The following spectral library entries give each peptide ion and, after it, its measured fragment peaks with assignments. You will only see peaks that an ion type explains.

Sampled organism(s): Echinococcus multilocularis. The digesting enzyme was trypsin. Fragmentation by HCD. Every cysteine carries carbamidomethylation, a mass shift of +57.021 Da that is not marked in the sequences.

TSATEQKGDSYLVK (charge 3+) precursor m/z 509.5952
picco 129.102: 999 y1-H2O,
picco 130.086: 467 y1-NH3,
picco 136.076: 330 immonium Y,
picco 147.113: 757 y1,
picco 161.092: 871 a2,
picco 171.077: 355 b2-H2O,
picco 189.087: 433 b2,
picco 242.115: 229 b3-H2O,
picco 246.182: 373 y2,
picco 359.263: 102 y3,
picco 609.361: 153 y5,
picco 634.338: 107 y11++,
picco 781.407: 531 y7,
picco 909.512: 161 y8
Match confidence: 0.99

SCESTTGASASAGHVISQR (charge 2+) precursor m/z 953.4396
picco 175.120: 261 y1,
picco 216.099: 62 internal-SQ,
picco 220.074: 84 a2,
picco 248.070: 645 b2,
picco 290.080: 146 internal-CE,
picco 303.178: 103 y2,
picco 349.117: 75 a3,
picco 377.113: 435 b3,
picco 390.211: 599 y3,
picco 446.135: 86 b4-H2O,
picco 464.144: 131 b4,
picco 477.755: 74 y9++,
picco 503.291: 478 y4,
picco 547.185: 106 b5-H2O,
picco 602.364: 214 y5,
picco 620.825: 130 y13++,
picco 648.228: 79 b6-H2O,
picco 739.419: 167 y6,
picco 796.445: 437 y7,
picco 867.482: 343 y8,
picco 944.439: 132 precursor-H2O++,
picco 1025.550: 504 y10,
picco 1094.564: 86 y11-H2O,
picco 1112.580: 999 y11,
picco 1183.615: 378 y12,
picco 1240.634: 855 y13,
picco 1323.673: 75 y14-H2O,
picco 1341.683: 588 y14,
picco 1403.579: 80 b15,
picco 1442.726: 216 y15,
picco 1529.763: 230 y16,
picco 1658.802: 74 y17
Match confidence: 0.99

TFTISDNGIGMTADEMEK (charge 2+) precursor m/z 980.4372
picco 147.113: 154 y1,
picco 187.144: 337 internal-TI-CO,
picco 215.139: 159 internal-TI,
picco 221.129: 912 a2,
picco 231.113: 60 b2-H2O,
picco 249.123: 740 b2,
picco 258.146: 121 y2-H2O,
picco 276.154: 86 y2,
picco 288.121: 49 internal-TAD,
picco 302.169: 75 internal-TIS,
picco 332.160: 854 b3-H2O,
picco 350.171: 493 b3,
picco 374.128: 47 internal-SDNG,
picco 407.198: 198 y3,
picco 445.244: 144 b4-H2O,
picco 518.227: 89 y4-H2O,
picco 536.240: 245 y4,
picco 651.267: 228 y5,
picco 722.299: 210 y6,
picco 805.340: 57 y7-H2O,
picco 823.354: 373 y7,
picco 836.386: 55 b8,
picco 954.379: 177 y8,
picco 1011.411: 999 y9,
picco 1124.491: 141 y10,
picco 1181.518: 244 y11,
picco 1278.551: 64 y12-NH3,
picco 1295.543: 128 y12,
picco 1410.577: 94 y13,
picco 1480.580: 62 y14-NH3,
picco 1497.614: 268 y14
Match confidence: 0.99

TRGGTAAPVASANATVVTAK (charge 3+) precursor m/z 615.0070
picco 129.102: 960 y1-H2O,
picco 130.086: 139 y1-NH3,
picco 131.081: 185 internal-GT-CO,
picco 147.113: 332 y1,
picco 159.076: 191 internal-GT,
picco 169.134: 873 internal-PV-CO,
picco 186.086: 170 internal-AN,
picco 197.128: 471 internal-PV,
picco 200.139: 219 y2-H2O,
picco 201.122: 314 y2-NH3,
picco 218.149: 271 y2,
picco 268.166: 296 internal-APV,
picco 299.161: 224 b7-H2O++,
picco 301.187: 150 y3-H2O,
picco 308.164: 291 b7++,
picco 319.198: 594 y3,
picco 344.155: 127 internal-ASAN,
picco 347.686: 214 b8-H2O++,
picco 355.176: 183 b4-NH3,
picco 356.691: 999 b8++,
picco 406.223: 202 b9++,
picco 418.267: 510 y4,
picco 517.335: 215 y5,
picco 544.284: 561 b6,
picco 597.306: 177 b7-H2O,
picco 618.385: 439 y6,
picco 689.419: 288 y7,
picco 783.446: 479 a9,
picco 803.463: 655 y8,
picco 811.443: 756 b9,
picco 874.507: 232 y9,
picco 882.484: 302 b10,
picco 961.531: 541 y10,
picco 1015.535: 137 y11-NH3,
picco 1032.567: 494 y11
Match confidence: 0.99

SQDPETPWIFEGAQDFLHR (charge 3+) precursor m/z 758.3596
picco 159.092: 330 immonium W,
picco 175.120: 523 y1,
picco 185.092: 209 internal-DP-CO,
picco 199.072: 243 b2-NH3,
picco 199.108: 225 internal-TP,
picco 213.087: 212 internal-DP,
picco 216.098: 871 b2,
picco 227.103: 494 internal-PE,
picco 244.094: 221 internal-QD,
picco 256.145: 272 internal-PW-CO,
picco 284.140: 769 internal-PW,
picco 312.179: 207 y2,
picco 314.098: 327 b3-NH3,
picco 331.125: 446 b3,
picco 342.130: 191 internal-DPE,
picco 385.188: 106 internal-TPW,
picco 397.222: 287 internal-PWI,
picco 425.263: 119 y3,
picco 443.179: 143 internal-DPET,
picco 572.332: 382 y4,
picco 610.300: 158 y10++,
picco 611.287: 104 internal-PETPW,
picco 687.357: 185 y5,
picco 755.323: 107 b7,
picco 808.406: 308 y13++,
picco 815.413: 184 y6,
picco 886.457: 209 y7,
picco 943.474: 816 y8,
picco 1054.501: 120 b9,
picco 1072.517: 476 y9,
picco 1219.586: 999 y10,
picco 1332.672: 341 y11,
picco 1615.797: 268 y13
Match confidence: 0.99

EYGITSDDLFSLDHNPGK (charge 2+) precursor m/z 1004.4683
picco 143.118: 374 internal-GI-CO,
picco 147.113: 168 y1,
picco 171.112: 89 internal-GI,
picco 197.129: 83 internal-IT-H2O,
picco 204.135: 222 y2,
picco 215.139: 135 internal-IT,
picco 252.110: 300 internal-HN,
picco 253.091: 83 internal-DH,
picco 254.150: 85 internal-GIT-H2O,
picco 265.118: 478 a2,
picco 272.161: 186 internal-GIT,
picco 275.103: 999 b2-H2O,
picco 293.112: 209 b2,
picco 301.187: 787 y3,
picco 318.092: 80 internal-SDD,
picco 332.124: 264 b3-H2O,
picco 350.135: 631 b3,
picco 367.136: 127 internal-DHN,
picco 398.205: 86 y4-NH3,
picco 415.231: 290 y4,
picco 419.141: 171 internal-TSDD,
picco 435.221: 164 a4,
picco 445.207: 105 b4-H2O,
picco 463.222: 91 b4,
picco 480.217: 66 internal-LDHN,
picco 546.255: 259 b5-H2O,
picco 552.290: 371 y5,
picco 667.314: 219 y6,
picco 714.320: 202 y13-NH3++,
picco 773.360: 90 y14++,
picco 780.403: 101 y7,
picco 858.419: 60 y16++,
picco 867.433: 370 y8,
picco 997.475: 58 y9-NH3,
picco 1014.501: 319 y9,
picco 1127.586: 144 y10,
picco 1242.601: 111 y11,
picco 1357.630: 97 y12,
picco 1444.668: 187 y13,
picco 1528.684: 57 y14-NH3,
picco 1545.716: 277 y14
Match confidence: 0.99